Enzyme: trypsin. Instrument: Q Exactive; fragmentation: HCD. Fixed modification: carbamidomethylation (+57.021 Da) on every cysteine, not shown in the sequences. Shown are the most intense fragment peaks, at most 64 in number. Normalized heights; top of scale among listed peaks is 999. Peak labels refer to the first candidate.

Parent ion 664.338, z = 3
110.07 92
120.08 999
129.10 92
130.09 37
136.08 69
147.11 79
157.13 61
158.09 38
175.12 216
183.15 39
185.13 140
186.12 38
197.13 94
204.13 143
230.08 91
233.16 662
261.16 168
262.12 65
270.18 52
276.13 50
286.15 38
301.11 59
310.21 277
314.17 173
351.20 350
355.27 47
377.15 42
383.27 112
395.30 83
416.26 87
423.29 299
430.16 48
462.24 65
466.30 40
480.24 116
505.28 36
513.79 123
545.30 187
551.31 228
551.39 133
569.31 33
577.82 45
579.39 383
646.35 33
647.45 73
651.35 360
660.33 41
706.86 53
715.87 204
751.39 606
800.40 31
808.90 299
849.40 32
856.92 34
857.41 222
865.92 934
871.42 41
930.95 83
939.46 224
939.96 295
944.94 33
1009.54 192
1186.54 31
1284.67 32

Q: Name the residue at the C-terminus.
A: That is arginine (R).

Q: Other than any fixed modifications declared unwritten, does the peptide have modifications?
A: No, nothing to report.

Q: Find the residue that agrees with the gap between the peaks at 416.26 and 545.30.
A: The difference is 129.04, which corresponds to glutamate (E), residue mass 129.04.

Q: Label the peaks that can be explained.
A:
175.12: y1 +R
416.26: y3 +LQ
545.30: y4 +E
660.33: y5 +D
513.79: y8^2 +PLR
577.82: y9^2 +Q
651.35: y10^2 +F
715.87: y11^2 +E
751.39: y12^2 +A
808.90: y13^2 +D
865.92: y14^2 +N
939.46: y15^2 +F
261.16: b2 +LF
158.09: y1-NH3
286.15: y2-NH3
1009.54: y8-NH3
505.28: y8-NH3^2
569.31: y9-NH3^2
1284.67: y10-NH3
706.86: y11-H2O^2
856.92: y14-H2O^2
857.41: y14-NH3^2
930.95: y15-NH3^2
233.16: a2
230.08: ND internal
262.12: FN internal
276.13: FQ internal
301.11: NDA internal
377.15: FND internal
430.16: NDAE internal
120.08: Imm-F
939.96: y15^2 M+1

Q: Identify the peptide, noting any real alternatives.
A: {"LFNDAEFQPLRDELQR": 0.99}

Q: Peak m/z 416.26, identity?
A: The peak at m/z 416.26 is y3: the last 3 residues (LQR), charge 1+.

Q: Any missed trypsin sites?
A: 1 skipped, after R11.

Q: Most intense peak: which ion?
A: Peak at m/z 120.08, assigned Imm-F: the immonium ion of phenylalanine.

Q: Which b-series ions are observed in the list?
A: b2.